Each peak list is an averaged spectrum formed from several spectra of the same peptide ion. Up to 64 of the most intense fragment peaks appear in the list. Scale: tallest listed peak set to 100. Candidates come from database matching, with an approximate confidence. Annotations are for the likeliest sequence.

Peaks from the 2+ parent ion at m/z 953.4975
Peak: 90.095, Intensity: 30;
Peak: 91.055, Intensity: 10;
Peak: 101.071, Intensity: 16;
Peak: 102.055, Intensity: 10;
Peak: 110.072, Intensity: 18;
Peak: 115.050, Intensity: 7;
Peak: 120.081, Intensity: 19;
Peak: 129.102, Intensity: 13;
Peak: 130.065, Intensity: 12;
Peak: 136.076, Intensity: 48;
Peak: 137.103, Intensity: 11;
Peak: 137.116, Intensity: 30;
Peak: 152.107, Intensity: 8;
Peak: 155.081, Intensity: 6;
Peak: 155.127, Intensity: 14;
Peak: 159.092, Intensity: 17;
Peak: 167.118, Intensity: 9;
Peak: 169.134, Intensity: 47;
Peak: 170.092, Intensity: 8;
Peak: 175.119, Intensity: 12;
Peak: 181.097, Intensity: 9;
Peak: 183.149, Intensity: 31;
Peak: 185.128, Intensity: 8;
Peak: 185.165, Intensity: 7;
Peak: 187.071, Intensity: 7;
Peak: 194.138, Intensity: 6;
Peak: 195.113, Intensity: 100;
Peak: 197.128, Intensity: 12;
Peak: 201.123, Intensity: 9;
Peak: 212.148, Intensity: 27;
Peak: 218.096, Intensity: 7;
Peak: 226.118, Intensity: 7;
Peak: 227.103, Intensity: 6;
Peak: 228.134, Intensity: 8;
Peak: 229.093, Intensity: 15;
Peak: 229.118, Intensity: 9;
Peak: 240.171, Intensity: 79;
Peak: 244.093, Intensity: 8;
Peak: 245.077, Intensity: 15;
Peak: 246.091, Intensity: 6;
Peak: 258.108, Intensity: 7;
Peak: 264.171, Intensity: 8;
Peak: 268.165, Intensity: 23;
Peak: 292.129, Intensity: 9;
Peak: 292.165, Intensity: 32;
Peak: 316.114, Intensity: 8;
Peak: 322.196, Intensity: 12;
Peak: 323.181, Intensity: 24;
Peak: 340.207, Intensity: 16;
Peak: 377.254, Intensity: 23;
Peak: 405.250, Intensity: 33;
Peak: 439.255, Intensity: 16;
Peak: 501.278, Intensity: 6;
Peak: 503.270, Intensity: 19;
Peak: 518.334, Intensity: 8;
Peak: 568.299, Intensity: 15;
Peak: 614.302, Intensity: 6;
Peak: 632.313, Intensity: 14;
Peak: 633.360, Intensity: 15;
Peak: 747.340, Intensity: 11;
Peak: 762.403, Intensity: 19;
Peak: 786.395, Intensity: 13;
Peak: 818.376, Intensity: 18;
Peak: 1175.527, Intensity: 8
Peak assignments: 136.076 is imm. Y; 101.071 is imm. Q; 197.128 is b2-CH4SO; 102.055 is imm. E
Leading candidate: M[Oxidation]IA[Trimethyl]PILDEIADEYQGK[Trimethyl], 55%

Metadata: Source organism: Escherichia coli. Ion dissociation was performed by HCD.